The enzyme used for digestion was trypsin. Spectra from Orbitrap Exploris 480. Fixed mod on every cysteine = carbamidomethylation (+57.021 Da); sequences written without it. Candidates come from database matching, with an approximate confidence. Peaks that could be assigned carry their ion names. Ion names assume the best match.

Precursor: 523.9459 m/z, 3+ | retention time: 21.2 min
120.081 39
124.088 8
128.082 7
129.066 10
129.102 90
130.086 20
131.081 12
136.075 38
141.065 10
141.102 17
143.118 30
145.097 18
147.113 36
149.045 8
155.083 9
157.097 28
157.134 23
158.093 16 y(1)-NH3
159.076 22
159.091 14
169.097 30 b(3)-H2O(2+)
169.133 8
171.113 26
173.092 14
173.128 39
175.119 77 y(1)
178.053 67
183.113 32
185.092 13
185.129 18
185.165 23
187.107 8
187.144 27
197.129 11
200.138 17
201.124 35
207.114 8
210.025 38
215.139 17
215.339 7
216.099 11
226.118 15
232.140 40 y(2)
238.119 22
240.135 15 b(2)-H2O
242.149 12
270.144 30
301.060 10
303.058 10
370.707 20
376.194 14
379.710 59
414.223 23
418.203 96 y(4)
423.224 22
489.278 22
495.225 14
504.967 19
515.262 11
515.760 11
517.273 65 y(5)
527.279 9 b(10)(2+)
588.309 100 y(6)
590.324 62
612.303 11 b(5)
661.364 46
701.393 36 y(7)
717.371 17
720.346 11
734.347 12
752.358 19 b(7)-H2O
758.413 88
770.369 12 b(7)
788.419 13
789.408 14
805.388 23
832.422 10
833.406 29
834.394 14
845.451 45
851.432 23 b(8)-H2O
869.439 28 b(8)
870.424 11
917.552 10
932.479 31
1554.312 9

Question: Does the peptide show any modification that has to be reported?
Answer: No, none.

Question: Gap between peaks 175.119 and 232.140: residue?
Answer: For a gap of 57.021, the match is glycine (G), with residue mass 57.021.

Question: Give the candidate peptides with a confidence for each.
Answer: EKPQEGTVIAVGEGR
Estimated confidence: 99%